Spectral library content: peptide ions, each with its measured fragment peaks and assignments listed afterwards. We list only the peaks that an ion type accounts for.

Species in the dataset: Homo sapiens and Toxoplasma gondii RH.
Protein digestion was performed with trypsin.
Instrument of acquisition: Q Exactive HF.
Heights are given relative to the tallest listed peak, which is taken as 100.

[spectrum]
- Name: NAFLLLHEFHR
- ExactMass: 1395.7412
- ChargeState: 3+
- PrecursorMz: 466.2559
110.072(12) "imm. H"
120.081(33) "imm. F"
158.093(10) "a2"
175.119(28) "y1"
363.178(22) "y5²⁺"
459.248(26) "y3"
588.288(64) "y4"
725.348(100) "y5"
838.430(79) "y6"
951.509(51) "y7"
Est. probability: 99%

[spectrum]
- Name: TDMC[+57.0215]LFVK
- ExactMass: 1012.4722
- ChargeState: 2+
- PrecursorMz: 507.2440
120.081(12) "imm. F"
130.087(7) "y1-NH3"
147.113(13) "y1"
189.087(10) "a2"
217.082(11) "b2"
393.251(34) "y3"
405.167(28) "int MC[+57.0215]L"
407.109(16) "int DMC[+57.0215]"
421.190(41) "int C[+57.0215]LF"
552.232(12) "int MC[+57.0215]LF"
666.366(88) "y5"
797.406(100) "y6"
Est. probability: 99%

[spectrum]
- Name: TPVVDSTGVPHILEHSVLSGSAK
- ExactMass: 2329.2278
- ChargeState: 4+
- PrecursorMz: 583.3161
235.120(11) "int PH"
298.177(5) "b3"
411.225(5) "int PVVD"
449.235(12) "y5"
492.271(12) "y14³⁺"
555.301(5) "y11-H2O²⁺"
562.323(25) "y6"
590.331(9) "int PHILE"
661.388(19) "y7"
689.381(24) "y13²⁺"
727.388(10) "int PHILEH"
728.901(10) "y14-H2O²⁺"
729.399(19) "y14-NH3²⁺"
737.905(100) "y14²⁺"
748.422(29) "y8"
757.379(6) "b8"
815.956(12) "y16²⁺"
838.422(5) "b9-H2O"
885.484(25) "y9"
958.490(10) "y19-H2O²⁺"
967.496(11) "y19²⁺"
1014.523(24) "y10"
1127.609(56) "y11"
1240.697(40) "y12"
1474.794(40) "y14"
Est. probability: 99%

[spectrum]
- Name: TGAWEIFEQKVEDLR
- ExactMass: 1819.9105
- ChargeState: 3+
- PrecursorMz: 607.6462
120.081(14) "imm. F"
175.120(10) "y1"
215.140(4) "int EI-CO"
243.134(4) "int EI"
288.203(44) "y2"
316.129(5) "int WE"
429.214(7) "int WEI"
532.270(13) "y4"
582.303(22) "y9²⁺"
631.340(39) "y5"
638.852(10) "y10²⁺"
703.371(20) "y11²⁺"
759.438(57) "y6"
887.500(53) "y7"
1016.541(49) "y8"
1163.596(100) "y9"
Est. probability: 99%